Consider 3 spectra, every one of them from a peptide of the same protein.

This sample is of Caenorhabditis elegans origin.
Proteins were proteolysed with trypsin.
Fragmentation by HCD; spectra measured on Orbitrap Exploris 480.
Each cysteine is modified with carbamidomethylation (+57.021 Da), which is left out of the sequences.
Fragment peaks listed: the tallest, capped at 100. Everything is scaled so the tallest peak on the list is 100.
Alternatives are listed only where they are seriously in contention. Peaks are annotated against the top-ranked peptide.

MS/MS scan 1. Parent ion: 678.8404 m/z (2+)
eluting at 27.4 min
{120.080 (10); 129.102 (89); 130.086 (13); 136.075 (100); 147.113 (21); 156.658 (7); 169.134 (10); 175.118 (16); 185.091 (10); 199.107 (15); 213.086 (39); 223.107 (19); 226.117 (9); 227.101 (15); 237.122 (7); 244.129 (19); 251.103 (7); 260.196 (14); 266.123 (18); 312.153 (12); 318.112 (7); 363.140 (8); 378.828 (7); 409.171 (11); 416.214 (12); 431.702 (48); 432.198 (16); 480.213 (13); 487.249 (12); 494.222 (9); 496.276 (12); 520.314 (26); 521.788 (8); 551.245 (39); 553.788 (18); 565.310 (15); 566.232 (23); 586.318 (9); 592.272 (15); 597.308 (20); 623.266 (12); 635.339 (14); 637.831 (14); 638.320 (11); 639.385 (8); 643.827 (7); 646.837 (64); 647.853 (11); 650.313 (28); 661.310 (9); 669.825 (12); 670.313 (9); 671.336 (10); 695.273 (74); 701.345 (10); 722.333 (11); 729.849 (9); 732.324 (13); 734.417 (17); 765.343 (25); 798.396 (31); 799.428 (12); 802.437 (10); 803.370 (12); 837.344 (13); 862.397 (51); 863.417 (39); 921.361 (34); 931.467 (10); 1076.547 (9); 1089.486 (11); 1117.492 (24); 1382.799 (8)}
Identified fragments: y1 +K 147.113 | y2 +I 260.196 | y4 +LM[+15.9949] 520.314 | y5 +D 635.339 | y6 +V 734.417 | y8^2+ +KE 496.276 | y9^2+ +D 553.788 | y10^2+ +S 597.308 | b2 +YS 251.103 | b4 +DK 494.222 | b5 +E 623.266 | b6 +V 722.333 | y1-H2O 129.102 | y1-NH3 130.086 | y9-CH4SO^2+ 521.788 | y10-CH4SO^2+ 565.310 | a2 223.107 | prec-CH4SO^2+ 646.837 | prec-H2O^2+ 669.825 | imm. Y 136.075
Candidate: YSDKEVDLM[+15.9949]IK - 0.99

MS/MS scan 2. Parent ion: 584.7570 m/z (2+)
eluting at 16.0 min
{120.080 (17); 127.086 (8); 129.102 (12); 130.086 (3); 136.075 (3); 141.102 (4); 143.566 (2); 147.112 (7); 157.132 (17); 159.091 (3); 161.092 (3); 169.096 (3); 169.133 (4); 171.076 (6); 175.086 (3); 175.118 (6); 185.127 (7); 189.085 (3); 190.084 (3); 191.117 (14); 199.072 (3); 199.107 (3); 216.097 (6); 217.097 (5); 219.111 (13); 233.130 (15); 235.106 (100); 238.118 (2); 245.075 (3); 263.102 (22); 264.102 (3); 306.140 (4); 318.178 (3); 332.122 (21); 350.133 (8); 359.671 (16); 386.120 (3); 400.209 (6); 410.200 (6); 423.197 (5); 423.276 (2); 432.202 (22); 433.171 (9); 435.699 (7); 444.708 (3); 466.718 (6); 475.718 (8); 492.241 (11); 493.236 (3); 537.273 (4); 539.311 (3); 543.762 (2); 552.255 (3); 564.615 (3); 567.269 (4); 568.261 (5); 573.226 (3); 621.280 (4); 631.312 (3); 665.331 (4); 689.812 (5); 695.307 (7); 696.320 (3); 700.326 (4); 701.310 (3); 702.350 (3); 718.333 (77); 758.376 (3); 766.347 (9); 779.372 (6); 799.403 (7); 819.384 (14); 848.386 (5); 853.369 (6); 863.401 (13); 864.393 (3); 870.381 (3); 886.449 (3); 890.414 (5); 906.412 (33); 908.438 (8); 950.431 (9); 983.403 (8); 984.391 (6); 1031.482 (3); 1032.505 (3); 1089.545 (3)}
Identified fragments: y1 +K 147.112 | y3 +GN 318.178 | y5 +SS 492.241 | y6 +E 621.280 | y7 +P 718.333 | y7^2+ 359.671 | y8 +T 819.384 | y8^2+ 410.200 | y9 +S 906.412 | b2 +DF 263.102 | b3 +S 350.133 | y1-H2O 129.102 | y1-NH3 130.086 | y7-H2O 700.326 | y7-NH3 701.310 | y9-H2O^2+ 444.708 | b3-H2O 332.122 | b4-H2O 433.171 | a2 235.106 | internal-ST-CO 161.092 | internal-ST-H2O 171.076 | internal-ST 189.085 | internal-TP 199.107 | imm. F 120.080
Candidate: DFSTPESSGNK - 0.99

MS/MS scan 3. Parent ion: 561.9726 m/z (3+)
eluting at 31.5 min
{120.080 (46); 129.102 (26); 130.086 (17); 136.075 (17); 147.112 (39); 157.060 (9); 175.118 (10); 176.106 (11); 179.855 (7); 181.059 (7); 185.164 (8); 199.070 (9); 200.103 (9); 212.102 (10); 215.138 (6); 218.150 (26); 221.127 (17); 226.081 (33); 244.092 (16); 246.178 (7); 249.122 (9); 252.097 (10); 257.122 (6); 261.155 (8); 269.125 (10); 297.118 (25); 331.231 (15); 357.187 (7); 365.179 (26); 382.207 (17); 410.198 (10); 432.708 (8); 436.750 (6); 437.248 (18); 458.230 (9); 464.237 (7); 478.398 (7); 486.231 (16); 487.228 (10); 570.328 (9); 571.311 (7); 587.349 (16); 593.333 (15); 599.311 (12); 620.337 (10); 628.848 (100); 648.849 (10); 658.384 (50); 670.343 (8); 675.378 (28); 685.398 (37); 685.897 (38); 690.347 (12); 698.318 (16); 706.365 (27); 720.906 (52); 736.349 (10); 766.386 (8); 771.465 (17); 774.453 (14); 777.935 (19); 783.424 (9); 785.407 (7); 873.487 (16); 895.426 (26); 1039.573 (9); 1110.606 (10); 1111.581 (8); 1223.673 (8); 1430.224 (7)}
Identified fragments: y1 +K 147.112 | y2 +A 218.150 | y3 +L 331.231 | y5 +QQ 587.349 | y6 +A 658.384 | y7 +I 771.465 | y10^2+ +REE 593.333 | y11^2+ +A 628.848 | y12^2+ +I 685.398 | y13^2+ +A 720.906 | y14^2+ +N 777.935 | b2 +EN 244.092 | y1-H2O 129.102 | y1-NH3 130.086 | y5-NH3 570.328 | y11-NH3^2+ 620.337 | b2-H2O 226.081 | b3-H2O 297.118 | b4-H2O 410.198 | b7-H2O 766.386 | b8-H2O 895.426 | internal-AQ 200.103 | internal-QQ 257.122 | internal-ARE 357.187 | internal-AREE 486.231 | y12^2+ isotope 685.897
Candidate: ENAIAREEIAQQLAK - 0.99

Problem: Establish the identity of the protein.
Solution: RNA polymerase-associated protein RTF1 homolog (rtfo-1, G5EBY0).

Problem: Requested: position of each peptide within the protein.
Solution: ENAIAREEIAQQLAK (111-125), YSDKEVDLMIK (386-396), DFSTPESSGNK (566-576).

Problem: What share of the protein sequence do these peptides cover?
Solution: A total of 37 of 613 residues (6%).